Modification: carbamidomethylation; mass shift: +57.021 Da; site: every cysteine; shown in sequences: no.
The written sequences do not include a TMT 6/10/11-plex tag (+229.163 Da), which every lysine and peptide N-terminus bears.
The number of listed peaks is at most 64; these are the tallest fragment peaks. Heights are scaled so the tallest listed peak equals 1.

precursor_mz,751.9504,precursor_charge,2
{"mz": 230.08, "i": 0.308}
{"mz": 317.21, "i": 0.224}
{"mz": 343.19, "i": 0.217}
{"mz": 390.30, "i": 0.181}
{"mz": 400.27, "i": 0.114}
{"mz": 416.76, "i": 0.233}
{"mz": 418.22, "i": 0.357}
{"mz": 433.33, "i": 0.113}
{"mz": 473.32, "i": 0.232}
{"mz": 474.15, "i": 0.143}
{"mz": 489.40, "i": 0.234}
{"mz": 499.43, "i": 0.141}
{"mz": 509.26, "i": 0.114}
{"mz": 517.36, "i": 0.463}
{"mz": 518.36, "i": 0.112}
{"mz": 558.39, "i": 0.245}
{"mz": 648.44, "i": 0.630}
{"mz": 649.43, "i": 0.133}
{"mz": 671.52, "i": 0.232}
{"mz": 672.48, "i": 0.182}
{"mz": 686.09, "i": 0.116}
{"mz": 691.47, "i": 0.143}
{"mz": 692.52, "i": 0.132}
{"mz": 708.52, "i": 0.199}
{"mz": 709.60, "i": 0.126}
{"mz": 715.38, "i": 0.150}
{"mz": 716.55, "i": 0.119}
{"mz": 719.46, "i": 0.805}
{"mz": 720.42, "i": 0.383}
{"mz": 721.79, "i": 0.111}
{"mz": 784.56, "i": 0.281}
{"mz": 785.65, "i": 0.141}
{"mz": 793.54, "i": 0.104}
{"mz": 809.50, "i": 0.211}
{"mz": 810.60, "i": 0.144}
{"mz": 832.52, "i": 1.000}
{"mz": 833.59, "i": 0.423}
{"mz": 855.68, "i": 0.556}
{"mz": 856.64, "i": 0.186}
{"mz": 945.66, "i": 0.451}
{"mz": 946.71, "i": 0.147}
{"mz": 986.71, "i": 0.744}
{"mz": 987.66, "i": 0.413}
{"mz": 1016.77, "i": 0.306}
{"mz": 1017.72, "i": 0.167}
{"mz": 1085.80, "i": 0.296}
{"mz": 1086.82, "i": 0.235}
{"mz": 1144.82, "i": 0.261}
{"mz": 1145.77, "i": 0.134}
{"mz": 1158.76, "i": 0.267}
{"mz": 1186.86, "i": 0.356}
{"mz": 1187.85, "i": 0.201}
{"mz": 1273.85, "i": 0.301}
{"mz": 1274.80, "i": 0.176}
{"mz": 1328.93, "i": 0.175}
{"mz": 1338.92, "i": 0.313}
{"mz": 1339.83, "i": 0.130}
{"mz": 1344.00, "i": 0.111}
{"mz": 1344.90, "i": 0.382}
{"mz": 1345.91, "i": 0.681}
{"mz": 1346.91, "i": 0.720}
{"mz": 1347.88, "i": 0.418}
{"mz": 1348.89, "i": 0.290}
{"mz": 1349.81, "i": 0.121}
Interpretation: STVMALLAQIAR
Match confidence: 99%
Calculated mass: 1501.8853 Da
Bonds covered: 10 of 11
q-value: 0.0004
Neutral mass: 1501.886 Da
Explained peaks:
{"mz": 230.08, "i": 0.308} <?>
{"mz": 317.21, "i": 0.224} <b1>
{"mz": 343.19, "i": 0.217} <?>
{"mz": 390.30, "i": 0.181} <a2>
{"mz": 400.27, "i": 0.114} <b2-H2O>
{"mz": 416.76, "i": 0.233} <?>
{"mz": 418.22, "i": 0.357} <b2>
{"mz": 433.33, "i": 0.113} <?>
{"mz": 473.32, "i": 0.232} <?>
{"mz": 474.15, "i": 0.143} <?>
{"mz": 489.40, "i": 0.234} <a3>
{"mz": 499.43, "i": 0.141} <b3-H2O>
{"mz": 509.26, "i": 0.114} <?>
{"mz": 517.36, "i": 0.463} <b3>
{"mz": 518.36, "i": 0.112} <b3 13C>
{"mz": 558.39, "i": 0.245} <y5>
{"mz": 648.44, "i": 0.630} <b4>
{"mz": 649.43, "i": 0.133} <b4 13C>
{"mz": 671.52, "i": 0.232} <y6>
{"mz": 672.48, "i": 0.182} <?>
{"mz": 686.09, "i": 0.116} <?>
{"mz": 691.47, "i": 0.143} <a5>
{"mz": 692.52, "i": 0.132} <?>
{"mz": 708.52, "i": 0.199} <?>
{"mz": 709.60, "i": 0.126} <?>
{"mz": 715.38, "i": 0.150} <?>
{"mz": 716.55, "i": 0.119} <?>
{"mz": 719.46, "i": 0.805} <b5>
{"mz": 720.42, "i": 0.383} <b5 13C>
{"mz": 721.79, "i": 0.111} <?>
{"mz": 784.56, "i": 0.281} <y7>
{"mz": 785.65, "i": 0.141} <y7 13C>
{"mz": 793.54, "i": 0.104} <?>
{"mz": 809.50, "i": 0.211} <?>
{"mz": 810.60, "i": 0.144} <?>
{"mz": 832.52, "i": 1.000} <b6>
{"mz": 833.59, "i": 0.423} <b6 13C>
{"mz": 855.68, "i": 0.556} <y8>
{"mz": 856.64, "i": 0.186} <y8 13C>
{"mz": 945.66, "i": 0.451} <b7>
{"mz": 946.71, "i": 0.147} <b7 13C>
{"mz": 986.71, "i": 0.744} <y9>
{"mz": 987.66, "i": 0.413} <y9 13C>
{"mz": 1016.77, "i": 0.306} <b8>
{"mz": 1017.72, "i": 0.167} <b8 13C>
{"mz": 1085.80, "i": 0.296} <y10>
{"mz": 1086.82, "i": 0.235} <y10 13C>
{"mz": 1144.82, "i": 0.261} <b9>
{"mz": 1145.77, "i": 0.134} <b9 13C>
{"mz": 1158.76, "i": 0.267} <?>
{"mz": 1186.86, "i": 0.356} <y11>
{"mz": 1187.85, "i": 0.201} <y11 13C>
{"mz": 1273.85, "i": 0.301} <?>
{"mz": 1274.80, "i": 0.176} <?>
{"mz": 1328.93, "i": 0.175} <b11>
{"mz": 1338.92, "i": 0.313} <?>
{"mz": 1339.83, "i": 0.130} <?>
{"mz": 1344.00, "i": 0.111} <?>
{"mz": 1344.90, "i": 0.382} <?>
{"mz": 1345.91, "i": 0.681} <?>
{"mz": 1346.91, "i": 0.720} <?>
{"mz": 1347.88, "i": 0.418} <?>
{"mz": 1348.89, "i": 0.290} <?>
{"mz": 1349.81, "i": 0.121} <?>

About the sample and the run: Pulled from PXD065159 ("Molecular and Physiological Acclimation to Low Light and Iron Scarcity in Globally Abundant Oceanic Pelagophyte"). Source organism: Pelagomonas calceolata. The study examines how the marine pelagophyte Pelagomonas calceolata acclimates to combined iron and light limitation. Cultures grown at high or low light and iron replete, deplete, or iron-resupplied were sampled at day and night for TMT-labelled proteomics, pooled into five TMT 10-plex sets with internal reference channels and fractionated by high-pH chromatography. Conditions of this sample: strain: CCMP1756; material: cells; medium: Aquil synthetic seawater; mixed conditions: iron replete, deplete and resupply at high and low light, day and night, plus pooled reference; fraction: 9. Protease for the digest: trypsin. Spectra were recorded on LTQ Orbitrap Velos using CID fragmentation. Fragments were measured at unit resolution, so match them within 0.5 m/z.